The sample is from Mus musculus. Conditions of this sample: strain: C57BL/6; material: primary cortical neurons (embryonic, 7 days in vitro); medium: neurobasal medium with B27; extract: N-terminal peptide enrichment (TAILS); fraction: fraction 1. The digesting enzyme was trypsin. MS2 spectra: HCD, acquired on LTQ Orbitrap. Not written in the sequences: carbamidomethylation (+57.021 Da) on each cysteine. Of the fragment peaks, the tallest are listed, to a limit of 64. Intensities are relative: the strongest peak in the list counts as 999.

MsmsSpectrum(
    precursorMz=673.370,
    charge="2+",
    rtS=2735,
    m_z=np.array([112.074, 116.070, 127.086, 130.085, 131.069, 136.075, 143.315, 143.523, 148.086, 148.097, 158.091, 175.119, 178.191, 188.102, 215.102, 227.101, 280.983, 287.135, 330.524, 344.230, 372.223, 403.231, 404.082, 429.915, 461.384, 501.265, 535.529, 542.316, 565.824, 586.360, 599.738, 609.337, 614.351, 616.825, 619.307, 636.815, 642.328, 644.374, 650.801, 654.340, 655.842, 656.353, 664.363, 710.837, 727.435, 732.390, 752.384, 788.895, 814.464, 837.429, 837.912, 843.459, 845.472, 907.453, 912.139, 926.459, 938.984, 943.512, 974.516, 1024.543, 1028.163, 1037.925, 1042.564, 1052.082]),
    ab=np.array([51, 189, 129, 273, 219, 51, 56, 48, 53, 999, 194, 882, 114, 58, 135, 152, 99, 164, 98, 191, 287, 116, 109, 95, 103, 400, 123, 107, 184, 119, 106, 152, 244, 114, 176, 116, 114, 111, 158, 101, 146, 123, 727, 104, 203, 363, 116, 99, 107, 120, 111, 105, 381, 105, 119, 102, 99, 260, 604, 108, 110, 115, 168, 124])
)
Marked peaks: 175.119 -> y1, 403.231 -> y3, 619.307 -> y5, 732.390 -> y6, 845.472 -> y7, 974.516 -> y8, 565.824 -> y9^2, 609.337 -> y10^2, 372.223 -> b4, 501.265 -> b5, 614.351 -> b6, 727.435 -> b7, 814.464 -> b8, 943.512 -> b9, 1042.564 -> b10, 158.091 -> y1-NH3, 287.135 -> y2-NH3, 188.102 -> a3, 344.230 -> a4, 586.360 -> a6, 664.363 -> p-H2O^2
Peptide call: GASK[+28.0313]EILSEVER [90%]
Mods: dimethylation on K4
Cleavages seen: 10 of 11
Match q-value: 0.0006
Taxon: Mus musculus